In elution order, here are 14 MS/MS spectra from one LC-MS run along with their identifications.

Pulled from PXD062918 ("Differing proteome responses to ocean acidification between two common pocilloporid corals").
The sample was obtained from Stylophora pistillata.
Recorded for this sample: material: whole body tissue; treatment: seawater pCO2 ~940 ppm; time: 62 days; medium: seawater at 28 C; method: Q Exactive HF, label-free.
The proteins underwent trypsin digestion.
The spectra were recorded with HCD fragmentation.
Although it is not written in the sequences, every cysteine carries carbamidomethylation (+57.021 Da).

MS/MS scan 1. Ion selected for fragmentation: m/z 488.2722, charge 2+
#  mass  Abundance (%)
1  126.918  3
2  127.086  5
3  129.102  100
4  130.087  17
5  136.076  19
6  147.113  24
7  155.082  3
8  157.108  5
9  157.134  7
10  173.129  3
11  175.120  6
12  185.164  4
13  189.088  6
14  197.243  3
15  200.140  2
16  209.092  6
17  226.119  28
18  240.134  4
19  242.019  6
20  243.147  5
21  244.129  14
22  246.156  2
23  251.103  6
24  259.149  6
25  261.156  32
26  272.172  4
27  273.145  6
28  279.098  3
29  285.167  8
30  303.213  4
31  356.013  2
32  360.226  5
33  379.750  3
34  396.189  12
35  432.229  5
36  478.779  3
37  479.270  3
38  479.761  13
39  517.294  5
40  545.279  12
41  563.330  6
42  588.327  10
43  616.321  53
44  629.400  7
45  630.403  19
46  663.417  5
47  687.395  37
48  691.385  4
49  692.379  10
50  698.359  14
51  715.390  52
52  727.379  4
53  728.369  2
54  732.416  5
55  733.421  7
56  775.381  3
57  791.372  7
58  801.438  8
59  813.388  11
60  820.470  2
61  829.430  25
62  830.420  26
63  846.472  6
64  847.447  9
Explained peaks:
147.113: y1 +K
261.156: y2 +N
360.226: y3 +V
691.385: y6 +PYA
285.167: b2 +RQ
545.279: b4 +PY
273.145: b4++
616.321: b5 +A
715.390: b6 +V
829.430: b7 +N
129.102: y1-H2O
130.087: y1-NH3
243.147: y2-H2O
244.129: y2-NH3
698.359: b6-NH3
588.327: a5
687.395: a6
801.438: a7
479.270: precursor-H2O++
479.761: precursor-NH3++
226.119: internal-QP
136.076: Y immonium
Best candidate: RQPYAVNK - very high
Modifications: none | Monoisotopic mass: 974.5298 Da | Backbone bonds with an ion: 5 of 7 | Observed mass: 974.530 Da

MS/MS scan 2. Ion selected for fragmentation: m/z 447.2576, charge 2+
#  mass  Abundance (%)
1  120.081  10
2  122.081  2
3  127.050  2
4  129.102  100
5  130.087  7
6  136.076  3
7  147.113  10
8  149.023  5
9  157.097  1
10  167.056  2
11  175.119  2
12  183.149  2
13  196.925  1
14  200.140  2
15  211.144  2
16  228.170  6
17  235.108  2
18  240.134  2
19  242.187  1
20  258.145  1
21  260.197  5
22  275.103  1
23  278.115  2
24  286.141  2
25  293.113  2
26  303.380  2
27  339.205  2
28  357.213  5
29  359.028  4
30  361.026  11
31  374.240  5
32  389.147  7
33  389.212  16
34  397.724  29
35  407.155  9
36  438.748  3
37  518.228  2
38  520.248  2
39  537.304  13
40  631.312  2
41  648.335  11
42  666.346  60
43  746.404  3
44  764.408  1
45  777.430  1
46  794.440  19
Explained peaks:
147.113: y1 +K
260.197: y2 +L
374.240: y3 +N
537.304: y4 +Y
666.346: y5 +E
794.440: y6 +K
397.724: y6++
228.170: b2 +VK
357.213: b3 +E
129.102: y1-H2O
130.087: y1-NH3
242.187: y2-H2O
648.335: y5-H2O
389.212: y6-NH3++
211.144: b2-NH3
339.205: b3-H2O
438.748: precursor-NH3++
240.134: internal-KE-H2O
258.145: internal-KE
275.103: internal-EY-H2O
278.115: internal-YN
293.113: internal-EY
389.147: internal-EYN-H2O
407.155: internal-EYN
136.076: Y immonium
Best candidate: VKEYNLK - very high
Modifications: none | Monoisotopic mass: 892.5018 Da | Backbone bonds with an ion: 6 of 6 | Observed mass: 892.501 Da

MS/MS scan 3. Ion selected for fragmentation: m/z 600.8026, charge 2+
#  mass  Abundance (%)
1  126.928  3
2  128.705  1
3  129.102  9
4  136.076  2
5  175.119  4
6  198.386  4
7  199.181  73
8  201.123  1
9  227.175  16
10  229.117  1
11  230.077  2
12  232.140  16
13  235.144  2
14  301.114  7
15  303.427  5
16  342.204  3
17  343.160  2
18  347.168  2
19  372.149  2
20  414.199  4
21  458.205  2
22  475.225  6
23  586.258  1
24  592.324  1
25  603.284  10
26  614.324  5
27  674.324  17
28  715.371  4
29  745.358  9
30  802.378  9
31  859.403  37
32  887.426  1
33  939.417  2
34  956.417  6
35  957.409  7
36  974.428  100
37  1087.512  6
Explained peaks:
175.119: y1 +R
232.140: y2 +G
347.168: y3 +D
475.225: y4 +Q
603.284: y5 +Q
674.324: y6 +A
745.358: y7 +A
802.378: y8 +G
859.403: y9 +G
974.428: y10 +D
1087.512: y11 +I
227.175: b2 +II
342.204: b3 +D
586.258: y5-NH3
956.417: y10-H2O
957.409: y10-NH3
199.181: a2
201.123: internal-ID-CO
229.117: internal-ID
230.077: internal-DGG
301.114: internal-QDG
343.160: internal-IDGG
372.149: internal-QQD
Best candidate: IIDGGAAQQDGR - very high
Modifications: none | Monoisotopic mass: 1199.5895 Da | Backbone bonds with an ion: 11 of 11 | Observed mass: 1199.591 Da

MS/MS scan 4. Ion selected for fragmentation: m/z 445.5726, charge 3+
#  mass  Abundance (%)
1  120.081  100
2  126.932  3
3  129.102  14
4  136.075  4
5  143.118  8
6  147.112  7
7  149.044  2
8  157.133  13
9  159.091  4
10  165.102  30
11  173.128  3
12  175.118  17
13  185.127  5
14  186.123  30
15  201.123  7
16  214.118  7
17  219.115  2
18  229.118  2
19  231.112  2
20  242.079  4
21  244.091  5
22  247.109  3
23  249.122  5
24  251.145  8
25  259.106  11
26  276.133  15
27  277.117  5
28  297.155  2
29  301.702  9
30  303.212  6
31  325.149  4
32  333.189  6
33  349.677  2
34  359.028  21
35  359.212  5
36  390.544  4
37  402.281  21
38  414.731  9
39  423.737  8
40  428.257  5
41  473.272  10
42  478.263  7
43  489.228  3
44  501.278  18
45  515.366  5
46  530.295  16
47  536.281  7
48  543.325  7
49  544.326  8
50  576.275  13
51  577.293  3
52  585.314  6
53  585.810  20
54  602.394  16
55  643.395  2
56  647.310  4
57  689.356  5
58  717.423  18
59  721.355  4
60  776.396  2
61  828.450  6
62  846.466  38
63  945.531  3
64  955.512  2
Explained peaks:
175.118: y1 +R
303.212: y2 +K
402.281: y3 +V
515.366: y4 +I
602.394: y5 +S
301.702: y5++
717.423: y6 +D
359.212: y6++
846.466: y7 +E
423.737: y7++
945.531: y8 +V
473.272: y8++
530.295: y9++ +N
276.133: b2 +FQ
828.450: y7-H2O
414.731: y7-H2O++
585.314: y10-H2O++
585.810: y10-NH3++
259.106: b2-NH3
173.128: internal-SI-CO
186.123: internal-NV-CO
201.123: internal-SI
214.118: internal-NV
229.118: internal-VE
120.081: F immonium
Best candidate: FQNVEDSIVKR - very high
Modifications: none | Monoisotopic mass: 1333.6990 Da | Backbone bonds with an ion: 9 of 10 | Observed mass: 1333.696 Da

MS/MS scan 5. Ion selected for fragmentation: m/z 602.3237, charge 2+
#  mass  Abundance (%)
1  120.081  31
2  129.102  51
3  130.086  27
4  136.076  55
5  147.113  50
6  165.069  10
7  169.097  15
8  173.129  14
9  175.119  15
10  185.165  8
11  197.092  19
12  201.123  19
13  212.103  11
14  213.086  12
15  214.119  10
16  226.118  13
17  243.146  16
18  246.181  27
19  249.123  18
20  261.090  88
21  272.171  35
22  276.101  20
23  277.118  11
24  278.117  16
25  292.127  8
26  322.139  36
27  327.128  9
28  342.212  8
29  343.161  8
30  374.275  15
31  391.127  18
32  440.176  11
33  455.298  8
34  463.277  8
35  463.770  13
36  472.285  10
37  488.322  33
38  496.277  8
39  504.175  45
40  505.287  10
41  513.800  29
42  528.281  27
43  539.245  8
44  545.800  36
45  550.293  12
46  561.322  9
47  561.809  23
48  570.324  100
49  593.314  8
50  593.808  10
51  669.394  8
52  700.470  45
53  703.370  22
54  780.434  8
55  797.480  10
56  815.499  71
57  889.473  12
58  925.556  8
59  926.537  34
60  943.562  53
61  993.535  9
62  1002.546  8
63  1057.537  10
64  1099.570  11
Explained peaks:
147.113: y1 +K
246.181: y2 +V
374.275: y3 +K
488.322: y4 +N
700.470: y6 +VI
815.499: y7 +D
943.562: y8 +Q
472.285: y8++
545.800: y9++ +M(+15.99)
261.090: b2 +(+42.01)-AM(+15.99)
504.175: b4 +QD
1057.537: b9
129.102: y1-H2O
130.086: y1-NH3
797.480: y7-H2O
926.537: y8-NH3
463.277: y8-H2O++
463.770: y8-NH3++
513.800: y9-CH4SO++
197.092: b2-CH4SO
440.176: b4-CH4SO
539.245: b5-CH4SO
993.535: b9-CH4SO
570.324: precursor-CH4SO++
593.314: precursor-H2O++
593.808: precursor-NH3++
243.146: internal-NK
276.101: internal-M(+15.99)Q
342.212: internal-NKV
343.161: internal-QDV
391.127: internal-M(+15.99)QD
455.298: internal-VINK
Best candidate: (+42.01)-AM(+15.99)QDVINKVK - very high
Modifications: acetylation on the N-terminus and oxidation on M2 | Monoisotopic mass: 1202.6329 Da | Backbone bonds with an ion: 8 of 9 | Observed mass: 1202.633 Da

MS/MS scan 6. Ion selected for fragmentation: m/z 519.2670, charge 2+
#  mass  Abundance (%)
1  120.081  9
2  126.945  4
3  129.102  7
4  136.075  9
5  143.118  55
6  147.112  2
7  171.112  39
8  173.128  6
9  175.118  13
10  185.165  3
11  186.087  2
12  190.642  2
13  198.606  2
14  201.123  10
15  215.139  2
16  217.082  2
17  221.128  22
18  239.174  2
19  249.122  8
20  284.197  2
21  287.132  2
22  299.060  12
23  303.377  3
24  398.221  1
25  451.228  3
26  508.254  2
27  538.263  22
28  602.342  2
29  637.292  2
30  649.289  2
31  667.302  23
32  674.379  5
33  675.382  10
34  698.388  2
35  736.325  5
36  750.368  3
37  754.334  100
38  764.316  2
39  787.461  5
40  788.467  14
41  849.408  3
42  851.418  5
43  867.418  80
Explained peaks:
175.118: y1 +R
451.228: y3 +FE
538.263: y4 +S
667.302: y5 +E
754.334: y6 +S
867.418: y7 +I
171.112: b2 +AV
284.197: b3 +I
287.132: y2-NH3
649.289: y5-H2O
736.325: y6-H2O
849.408: y7-H2O
143.118: a2
173.128: internal-IS-CO
201.123: internal-IS
217.082: internal-SE
120.081: F immonium
Best candidate: AVISESFER - very high
Modifications: none | Monoisotopic mass: 1036.5189 Da | Backbone bonds with an ion: 6 of 8 | Observed mass: 1036.519 Da

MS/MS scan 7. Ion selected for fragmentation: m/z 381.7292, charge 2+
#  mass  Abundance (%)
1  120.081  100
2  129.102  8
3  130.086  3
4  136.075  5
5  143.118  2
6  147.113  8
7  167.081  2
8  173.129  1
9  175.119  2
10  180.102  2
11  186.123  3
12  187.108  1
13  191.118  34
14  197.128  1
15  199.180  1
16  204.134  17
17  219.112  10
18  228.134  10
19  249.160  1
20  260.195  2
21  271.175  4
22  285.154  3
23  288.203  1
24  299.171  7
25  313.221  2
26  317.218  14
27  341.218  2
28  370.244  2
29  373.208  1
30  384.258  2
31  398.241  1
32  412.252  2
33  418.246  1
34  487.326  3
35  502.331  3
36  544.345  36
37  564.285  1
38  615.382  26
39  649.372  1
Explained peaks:
147.113: y1 +K
204.134: y2 +G
317.218: y3 +I
487.326: y5 +GI
544.345: y6 +G
615.382: y7 +A
219.112: b2 +FA
129.102: y1-H2O
130.086: y1-NH3
186.123: y2-H2O
187.108: y2-NH3
191.118: a2
228.134: internal-GGI
299.171: internal-AGGI
341.218: internal-GGII
120.081: F immonium
Best candidate: FAGGIIGK - very high
Modifications: none | Monoisotopic mass: 761.4436 Da | Backbone bonds with an ion: 6 of 7 | Observed mass: 761.444 Da

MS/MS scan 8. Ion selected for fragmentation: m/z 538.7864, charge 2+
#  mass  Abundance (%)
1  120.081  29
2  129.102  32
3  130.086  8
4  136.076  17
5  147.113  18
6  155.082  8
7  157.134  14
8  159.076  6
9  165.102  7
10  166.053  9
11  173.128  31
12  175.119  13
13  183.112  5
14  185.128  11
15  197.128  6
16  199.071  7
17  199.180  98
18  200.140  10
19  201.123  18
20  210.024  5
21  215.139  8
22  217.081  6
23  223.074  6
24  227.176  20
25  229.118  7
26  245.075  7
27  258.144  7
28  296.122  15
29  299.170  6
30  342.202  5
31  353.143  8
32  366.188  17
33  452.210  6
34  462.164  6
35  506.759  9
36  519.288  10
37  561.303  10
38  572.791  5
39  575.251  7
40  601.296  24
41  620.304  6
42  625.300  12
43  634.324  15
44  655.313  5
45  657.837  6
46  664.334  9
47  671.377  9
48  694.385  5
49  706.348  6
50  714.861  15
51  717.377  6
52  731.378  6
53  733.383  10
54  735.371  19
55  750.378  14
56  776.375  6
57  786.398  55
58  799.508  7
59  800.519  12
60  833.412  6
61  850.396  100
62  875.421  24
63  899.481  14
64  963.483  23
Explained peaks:
147.113: y1 +K
664.334: y5
735.371: y6 +A
850.396: y7 +D
963.483: y8 +L
227.176: b2 +LL
342.202: b3 +D
129.102: y1-H2O
130.086: y1-NH3
258.144: y2-H2O
671.377: y6-CH4SO
786.398: y7-CH4SO
899.481: y8-CH4SO
199.180: a2
462.164: internal-DAM(+15.99)Q
Best candidate: LLDAM(+15.99)QLEK - very high
Modifications: oxidation on M5 | Monoisotopic mass: 1075.5583 Da | Backbone bonds with an ion: 5 of 8 | Observed mass: 1075.558 Da

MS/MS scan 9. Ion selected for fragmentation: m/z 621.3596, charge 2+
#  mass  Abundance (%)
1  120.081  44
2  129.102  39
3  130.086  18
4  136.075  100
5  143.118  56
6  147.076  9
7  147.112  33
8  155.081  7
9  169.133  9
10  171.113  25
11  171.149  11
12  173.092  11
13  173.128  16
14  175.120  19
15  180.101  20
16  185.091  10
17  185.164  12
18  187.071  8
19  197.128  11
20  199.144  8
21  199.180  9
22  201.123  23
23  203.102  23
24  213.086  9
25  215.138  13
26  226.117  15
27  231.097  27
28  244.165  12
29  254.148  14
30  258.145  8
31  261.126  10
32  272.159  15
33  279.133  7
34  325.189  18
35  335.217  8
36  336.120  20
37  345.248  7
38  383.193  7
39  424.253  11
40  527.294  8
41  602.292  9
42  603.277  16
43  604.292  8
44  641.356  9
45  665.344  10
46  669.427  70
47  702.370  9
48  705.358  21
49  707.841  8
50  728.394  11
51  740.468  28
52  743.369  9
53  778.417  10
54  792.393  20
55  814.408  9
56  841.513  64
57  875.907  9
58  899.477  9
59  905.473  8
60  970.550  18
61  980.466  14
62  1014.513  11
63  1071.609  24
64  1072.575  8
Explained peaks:
147.112: y1 +K
345.248: y3 +VV
669.427: y6 +PQV
335.217: y6++
740.468: y7 +A
841.513: y8 +T
970.550: y9 +E
1071.609: y10 +T
171.113: b2 +GI
272.159: b3 +T
129.102: y1-H2O
130.086: y1-NH3
527.294: y10-H2O++
254.148: b3-H2O
383.193: b4-H2O
143.118: a2
244.165: a3
325.189: internal-PQV
424.253: internal-PQVV
Best candidate: GITETAPQVVVK - very high
Modifications: none | Monoisotopic mass: 1240.7027 Da | Backbone bonds with an ion: 7 of 11 | Observed mass: 1240.705 Da

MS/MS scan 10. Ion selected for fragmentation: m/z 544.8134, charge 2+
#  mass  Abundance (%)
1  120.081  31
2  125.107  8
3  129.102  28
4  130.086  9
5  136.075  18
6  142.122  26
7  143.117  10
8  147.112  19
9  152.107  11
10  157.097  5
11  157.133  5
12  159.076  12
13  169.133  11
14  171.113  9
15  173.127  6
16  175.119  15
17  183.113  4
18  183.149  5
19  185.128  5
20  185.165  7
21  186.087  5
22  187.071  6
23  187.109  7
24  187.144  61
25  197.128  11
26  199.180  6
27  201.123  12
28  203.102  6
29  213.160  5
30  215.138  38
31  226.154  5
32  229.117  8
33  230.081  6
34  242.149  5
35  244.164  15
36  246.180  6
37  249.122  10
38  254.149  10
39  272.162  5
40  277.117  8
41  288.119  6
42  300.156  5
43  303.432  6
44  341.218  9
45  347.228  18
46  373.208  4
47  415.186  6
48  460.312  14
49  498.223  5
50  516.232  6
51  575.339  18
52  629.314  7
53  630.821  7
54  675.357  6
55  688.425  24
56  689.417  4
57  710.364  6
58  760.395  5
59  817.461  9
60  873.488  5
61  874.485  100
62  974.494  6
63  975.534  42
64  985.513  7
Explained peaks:
147.112: y1 +K
246.180: y2 +V
347.228: y3 +T
460.312: y4 +I
575.339: y5 +D
688.425: y6 +I
817.461: y7 +E
874.485: y8 +G
975.534: y9 +T
215.138: b2 +LT
272.162: b3 +G
629.314: b6 +EID
129.102: y1-H2O
130.086: y1-NH3
197.128: b2-H2O
254.149: b3-H2O
187.144: a2
244.164: a3
159.076: internal-TG
173.127: internal-TV-CO
183.113: internal-TV-H2O
187.071: internal-GE
201.123: internal-TV
229.117: internal-ID
288.119: internal-TGE
300.156: internal-GEI
Best candidate: LTGEIDITVK - very high
Modifications: none | Monoisotopic mass: 1087.6125 Da | Backbone bonds with an ion: 9 of 9 | Observed mass: 1087.612 Da

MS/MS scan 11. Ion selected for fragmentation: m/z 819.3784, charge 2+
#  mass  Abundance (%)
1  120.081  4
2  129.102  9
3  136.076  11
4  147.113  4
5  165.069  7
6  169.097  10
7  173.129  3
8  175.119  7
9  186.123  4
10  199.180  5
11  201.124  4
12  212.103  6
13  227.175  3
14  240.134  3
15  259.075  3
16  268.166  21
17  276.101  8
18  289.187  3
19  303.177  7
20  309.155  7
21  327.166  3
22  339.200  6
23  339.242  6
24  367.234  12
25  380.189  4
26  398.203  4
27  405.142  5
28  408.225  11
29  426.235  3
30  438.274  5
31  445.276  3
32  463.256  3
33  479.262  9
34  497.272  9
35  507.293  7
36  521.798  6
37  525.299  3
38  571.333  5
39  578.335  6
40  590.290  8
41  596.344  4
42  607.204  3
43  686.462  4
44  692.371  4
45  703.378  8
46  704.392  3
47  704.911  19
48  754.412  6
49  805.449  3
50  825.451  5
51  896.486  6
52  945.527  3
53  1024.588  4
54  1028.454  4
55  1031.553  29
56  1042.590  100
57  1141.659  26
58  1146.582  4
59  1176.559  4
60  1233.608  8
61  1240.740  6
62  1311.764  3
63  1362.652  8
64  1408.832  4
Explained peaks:
175.119: y1 +R
692.371: y5
805.449: y6 +L
1031.553: y8 +PE
1146.582: y9 +D
1233.608: y10 +S
1362.652: y11 +E
276.101: b2 +M(+15.99)Q
405.142: b3 +E
607.204: b5 +SD
212.103: b2-CH4SO
259.075: b2-NH3
120.081: F immonium
Best candidate: M(+15.99)QESDPELFEQLR - very high
Modifications: oxidation on M1 | Monoisotopic mass: 1636.7403 Da | Backbone bonds with an ion: 7 of 12 | Observed mass: 1636.742 Da

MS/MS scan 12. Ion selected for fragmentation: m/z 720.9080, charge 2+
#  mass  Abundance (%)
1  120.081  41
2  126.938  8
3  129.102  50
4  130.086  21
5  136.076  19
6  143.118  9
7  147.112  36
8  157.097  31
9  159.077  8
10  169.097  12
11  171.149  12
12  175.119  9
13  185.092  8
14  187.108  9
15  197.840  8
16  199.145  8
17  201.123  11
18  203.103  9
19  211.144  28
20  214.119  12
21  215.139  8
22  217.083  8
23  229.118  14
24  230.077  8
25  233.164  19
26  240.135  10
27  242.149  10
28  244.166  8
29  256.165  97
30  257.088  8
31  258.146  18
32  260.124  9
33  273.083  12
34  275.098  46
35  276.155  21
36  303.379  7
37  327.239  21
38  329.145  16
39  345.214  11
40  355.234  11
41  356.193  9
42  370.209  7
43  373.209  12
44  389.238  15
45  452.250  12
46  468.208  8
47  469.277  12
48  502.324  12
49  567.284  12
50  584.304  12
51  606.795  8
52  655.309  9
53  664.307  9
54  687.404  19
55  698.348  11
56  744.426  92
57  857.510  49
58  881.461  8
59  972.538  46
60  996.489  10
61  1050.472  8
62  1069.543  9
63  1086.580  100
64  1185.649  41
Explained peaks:
147.112: y1 +K
276.155: y2 +E
389.238: y3 +I
502.324: y4 +L
687.404: y6 +GQ
744.426: y7 +G
857.510: y8 +L
972.538: y9 +D
1086.580: y10 +N
1185.649: y11 +V
157.097: b2 +VG
256.165: b3 +V
355.234: b4 +V
469.277: b5 +N
584.304: b6 +D
130.086: y1-NH3
258.146: y2-H2O
1069.543: y10-NH3
452.250: b5-NH3
129.102: a2
327.239: a4
171.149: internal-VV-CO
199.145: internal-VV
201.123: internal-DL-CO
214.119: internal-VN
229.118: internal-DL
230.077: internal-ND
242.149: internal-QL
329.145: internal-VND
356.193: internal-LGGQ
370.209: internal-GVVN
Best candidate: VGVVNDLGGQLIEK - very high
Modifications: none | Monoisotopic mass: 1439.7984 Da | Backbone bonds with an ion: 11 of 13 | Observed mass: 1439.801 Da

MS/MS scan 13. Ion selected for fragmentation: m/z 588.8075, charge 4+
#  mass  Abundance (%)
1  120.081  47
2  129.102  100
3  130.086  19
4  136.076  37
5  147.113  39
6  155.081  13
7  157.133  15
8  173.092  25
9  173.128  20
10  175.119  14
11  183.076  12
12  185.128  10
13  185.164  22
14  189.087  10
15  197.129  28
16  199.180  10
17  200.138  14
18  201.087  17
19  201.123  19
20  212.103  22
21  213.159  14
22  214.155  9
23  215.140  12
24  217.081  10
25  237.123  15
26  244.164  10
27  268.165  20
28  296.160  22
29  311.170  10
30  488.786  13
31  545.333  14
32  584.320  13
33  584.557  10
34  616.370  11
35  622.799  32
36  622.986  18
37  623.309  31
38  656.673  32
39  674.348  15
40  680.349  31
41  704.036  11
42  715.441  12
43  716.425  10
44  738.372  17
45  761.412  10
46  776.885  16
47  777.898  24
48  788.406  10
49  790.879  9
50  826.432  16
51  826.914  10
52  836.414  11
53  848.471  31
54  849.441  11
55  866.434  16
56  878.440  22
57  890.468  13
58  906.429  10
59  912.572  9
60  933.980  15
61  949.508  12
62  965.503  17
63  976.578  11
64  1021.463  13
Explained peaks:
147.113: y1 +K
244.164: y4++ +VLQ
616.370: y5 +E
715.441: y6 +V
761.412: y13++
890.468: y15++ +EE
933.980: y16++ +S
622.986: y16+++
656.673: y17+++ +T
680.349: y18+++ +A
201.087: b2 +EA
129.102: y1-H2O
130.086: y1-NH3
183.076: b2-H2O
296.160: b3-H2O
173.092: a2
584.557: precursor-NH3++++
Best candidate: EAIATSEEVGRDLEHVEVLQK - very high
Modifications: none | Monoisotopic mass: 2351.1969 Da | Backbone bonds with an ion: 10 of 20 | Observed mass: 2351.201 Da

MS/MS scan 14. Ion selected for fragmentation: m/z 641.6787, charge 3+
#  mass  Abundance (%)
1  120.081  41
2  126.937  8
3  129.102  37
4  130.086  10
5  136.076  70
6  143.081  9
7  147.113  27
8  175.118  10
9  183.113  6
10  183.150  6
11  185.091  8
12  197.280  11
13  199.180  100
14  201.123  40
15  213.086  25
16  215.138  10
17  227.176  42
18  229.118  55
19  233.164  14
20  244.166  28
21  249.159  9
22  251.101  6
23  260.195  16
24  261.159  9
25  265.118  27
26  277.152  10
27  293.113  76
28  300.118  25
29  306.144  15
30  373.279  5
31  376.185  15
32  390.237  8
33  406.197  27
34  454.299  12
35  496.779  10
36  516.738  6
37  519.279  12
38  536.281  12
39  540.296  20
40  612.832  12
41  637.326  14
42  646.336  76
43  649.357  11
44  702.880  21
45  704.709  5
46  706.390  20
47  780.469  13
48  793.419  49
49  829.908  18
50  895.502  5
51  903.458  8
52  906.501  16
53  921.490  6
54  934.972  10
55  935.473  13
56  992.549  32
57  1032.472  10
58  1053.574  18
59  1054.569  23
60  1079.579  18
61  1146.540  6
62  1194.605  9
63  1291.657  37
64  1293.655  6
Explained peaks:
147.113: y1 +K
260.195: y2 +L
373.279: y3 +L
780.469: y7
895.502: y8 +D
992.549: y9 +P
496.779: y9++
1079.579: y10 +S
540.296: y10++
1194.605: y11 +D
1291.657: y12 +P
646.336: y12++
702.880: y13++ +L
227.176: b2 +II
390.237: b3 +Y
519.279: b4 +E
129.102: y1-H2O
130.086: y1-NH3
637.326: y12-H2O++
199.180: a2
185.091: internal-SP
213.086: internal-PD
249.159: internal-IY-CO
265.118: internal-YE-CO
277.152: internal-IY
293.113: internal-YE
300.118: internal-PDS
406.197: internal-IYE
136.076: Y immonium
Best candidate: IIYELPDSPDGNHVLLK - very high
Modifications: none | Monoisotopic mass: 1922.0149 Da | Backbone bonds with an ion: 12 of 16 | Observed mass: 1922.014 Da